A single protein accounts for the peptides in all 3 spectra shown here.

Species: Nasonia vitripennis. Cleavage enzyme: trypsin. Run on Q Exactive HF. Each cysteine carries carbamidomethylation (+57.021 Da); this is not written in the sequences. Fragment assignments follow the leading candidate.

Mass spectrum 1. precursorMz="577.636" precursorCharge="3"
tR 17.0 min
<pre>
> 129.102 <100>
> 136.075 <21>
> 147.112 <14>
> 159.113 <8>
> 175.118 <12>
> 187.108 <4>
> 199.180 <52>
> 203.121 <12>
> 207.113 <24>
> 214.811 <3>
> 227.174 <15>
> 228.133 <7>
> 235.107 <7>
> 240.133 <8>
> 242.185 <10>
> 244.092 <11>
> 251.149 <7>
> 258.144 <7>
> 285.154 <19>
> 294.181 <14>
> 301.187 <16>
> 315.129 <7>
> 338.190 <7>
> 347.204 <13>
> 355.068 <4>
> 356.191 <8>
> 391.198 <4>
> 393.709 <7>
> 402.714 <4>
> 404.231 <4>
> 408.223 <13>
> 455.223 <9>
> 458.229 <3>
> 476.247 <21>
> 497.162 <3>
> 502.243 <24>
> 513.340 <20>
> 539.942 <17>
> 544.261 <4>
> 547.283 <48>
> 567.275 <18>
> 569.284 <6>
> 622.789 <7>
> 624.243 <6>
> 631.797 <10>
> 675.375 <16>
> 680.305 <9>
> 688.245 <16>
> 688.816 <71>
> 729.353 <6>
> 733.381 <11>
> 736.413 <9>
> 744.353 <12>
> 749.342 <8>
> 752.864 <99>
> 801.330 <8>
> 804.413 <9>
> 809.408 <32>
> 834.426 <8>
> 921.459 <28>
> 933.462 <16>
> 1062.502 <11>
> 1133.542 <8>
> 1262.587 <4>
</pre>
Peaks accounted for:
| m/z | ion |
|---|---|
| 175.118 | y1 +R |
| 347.204 | y3 +TA |
| 476.247 | y4 +E |
| 547.283 | y5 +A |
| 675.375 | y6 +K |
| 338.190 | y6^2 |
| 804.413 | y7 +E |
| 402.714 | y7^2 |
| 933.462 | y8 +E |
| 1062.502 | y9 +E |
| 1133.542 | y10 +A |
| 567.275 | y10^2 |
| 1262.587 | y11 +E |
| 631.797 | y11^2 |
| 688.816 | y12^2 +N |
| 752.864 | y13^2 +K |
| 502.243 | y13^3 |
| 809.408 | y14^2 +L |
| 539.942 | y14^3 |
| 227.174 | b2 +IL |
| 458.229 | y4-H2O |
| 393.709 | y7-H2O^2 |
| 622.789 | y11-H2O^2 |
| 680.305 | y12-NH3^2 |
| 744.353 | y13-NH3^2 |
| 199.180 | a2 |
| 240.133 | int(EK-H2O) |
| 242.185 | int(LK) |
| 244.092 | int(NE) |
| 258.144 | int(EK) |
| 315.129 | int(NEA) |
ID: ILKNEAEEEKAETAR
Match confidence: high, 99%
Lower-ranked matches: none

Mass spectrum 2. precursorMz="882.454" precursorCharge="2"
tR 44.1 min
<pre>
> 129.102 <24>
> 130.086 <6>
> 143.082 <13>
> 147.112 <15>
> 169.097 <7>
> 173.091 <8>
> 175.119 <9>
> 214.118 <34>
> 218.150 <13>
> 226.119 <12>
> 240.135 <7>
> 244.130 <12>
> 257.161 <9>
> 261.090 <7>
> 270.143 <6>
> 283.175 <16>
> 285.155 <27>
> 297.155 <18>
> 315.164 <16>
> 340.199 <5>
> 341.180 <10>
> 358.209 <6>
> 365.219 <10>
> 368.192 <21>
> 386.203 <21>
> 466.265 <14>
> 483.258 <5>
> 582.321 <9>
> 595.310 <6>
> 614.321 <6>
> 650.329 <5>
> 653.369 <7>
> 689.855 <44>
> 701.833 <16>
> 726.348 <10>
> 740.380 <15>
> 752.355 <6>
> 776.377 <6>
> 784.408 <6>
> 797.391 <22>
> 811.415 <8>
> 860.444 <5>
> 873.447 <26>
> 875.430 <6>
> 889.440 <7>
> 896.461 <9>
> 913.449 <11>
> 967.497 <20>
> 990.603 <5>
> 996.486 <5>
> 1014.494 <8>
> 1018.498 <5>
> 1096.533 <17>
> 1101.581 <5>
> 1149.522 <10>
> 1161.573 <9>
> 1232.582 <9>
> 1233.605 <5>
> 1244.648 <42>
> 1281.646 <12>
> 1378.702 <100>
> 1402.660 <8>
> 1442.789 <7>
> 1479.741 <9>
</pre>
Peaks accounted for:
| m/z | ion |
|---|---|
| 147.112 | y1 +K |
| 218.150 | y2 +A |
| 365.219 | y3 +F |
| 466.265 | y4 +T |
| 595.310 | y5 +E |
| 726.348 | y6 +M |
| 797.391 | y7 +A |
| 896.461 | y8 +V |
| 967.497 | y9 +A |
| 1096.533 | y10 +E |
| 1281.646 | y12 +GK |
| 1378.702 | y13 +P |
| 689.855 | y13^2 |
| 1479.741 | y14 +T |
| 740.380 | y14^2 |
| 811.415 | y16^2 +AA |
| 143.082 | b2 +AA |
| 214.118 | b3 +A |
| 285.155 | b4 +A |
| 386.203 | b5 +T |
| 483.258 | b6 +P |
| 129.102 | y1-H2O |
| 130.086 | y1-NH3 |
| 368.192 | b5-H2O |
| 257.161 | a4 |
| 358.209 | a5 |
| 873.447 | prec-H2O^2 |
| 173.091 | int(AT) |
| 226.119 | int(AAT-H2O) |
| 244.130 | int(AAT) |
| 261.090 | int(ME) |
| 270.143 | int(ATP) |
| 283.175 | int(PGK) |
| 297.155 | int(GKE-H2O) |
| 315.164 | int(GKE) |
| 341.180 | int(AATP) |
| 582.321 | int(PGKEAV) |
ID: AAAATPGKEAVAMETFAK
Match confidence: high, 99%
Lower-ranked matches: none

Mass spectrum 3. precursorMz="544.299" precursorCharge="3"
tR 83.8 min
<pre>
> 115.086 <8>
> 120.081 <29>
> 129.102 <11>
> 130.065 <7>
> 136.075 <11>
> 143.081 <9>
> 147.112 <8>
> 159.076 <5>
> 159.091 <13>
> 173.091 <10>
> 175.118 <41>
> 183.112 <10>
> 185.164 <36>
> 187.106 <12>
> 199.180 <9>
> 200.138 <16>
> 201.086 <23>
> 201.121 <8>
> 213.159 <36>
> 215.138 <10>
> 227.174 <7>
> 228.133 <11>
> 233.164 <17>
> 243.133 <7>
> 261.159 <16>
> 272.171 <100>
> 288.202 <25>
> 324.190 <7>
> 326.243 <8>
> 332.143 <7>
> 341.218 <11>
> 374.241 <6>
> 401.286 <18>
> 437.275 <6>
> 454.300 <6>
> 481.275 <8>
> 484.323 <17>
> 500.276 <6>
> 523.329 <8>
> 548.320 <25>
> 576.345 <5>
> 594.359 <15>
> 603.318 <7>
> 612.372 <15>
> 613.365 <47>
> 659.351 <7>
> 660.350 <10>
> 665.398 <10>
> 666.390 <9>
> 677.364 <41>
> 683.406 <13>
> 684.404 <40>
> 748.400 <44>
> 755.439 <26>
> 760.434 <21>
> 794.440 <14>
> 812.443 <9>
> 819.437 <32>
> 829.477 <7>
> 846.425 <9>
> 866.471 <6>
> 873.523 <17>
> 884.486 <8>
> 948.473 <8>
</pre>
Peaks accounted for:
| m/z | ion |
|---|---|
| 175.118 | y1 +R |
| 288.202 | y2 +L |
| 401.286 | y3 +I |
| 548.320 | y4 +M(+15.99) |
| 677.364 | y5 +E |
| 748.400 | y6 +A |
| 819.437 | y7 +A |
| 948.473 | y8 +E |
| 228.133 | b2 +QV |
| 341.218 | b3 +L |
| 454.300 | b4 +L |
| 612.372 | b6 +SA |
| 683.406 | b7 +A |
| 812.443 | b8 +E |
| 484.323 | y4-CH4SO |
| 613.365 | y5-CH4SO |
| 659.351 | y5-H2O |
| 684.404 | y6-CH4SO |
| 755.439 | y7-CH4SO |
| 884.486 | y8-CH4SO |
| 324.190 | b3-NH3 |
| 437.275 | b4-NH3 |
| 594.359 | b6-H2O |
| 665.398 | b7-H2O |
| 794.440 | b8-H2O |
| 200.138 | a2 |
| 326.243 | int(VLL) |
ID: QVLLSAAEAAEM(+15.99)ILR
Match confidence: high, 99%
Lower-ranked matches: none

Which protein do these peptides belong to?
T-complex protein 1 subunit beta (A0A7M7LNN9).

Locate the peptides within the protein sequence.
ILKNEAEEEKAETAR (9-23), AAAATPGKEAVAMETFAK (423-440), QVLLSAAEAAEMILR (501-515).

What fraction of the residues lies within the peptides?
Residues covered: 48; residues in the protein: 534; coverage: 9%.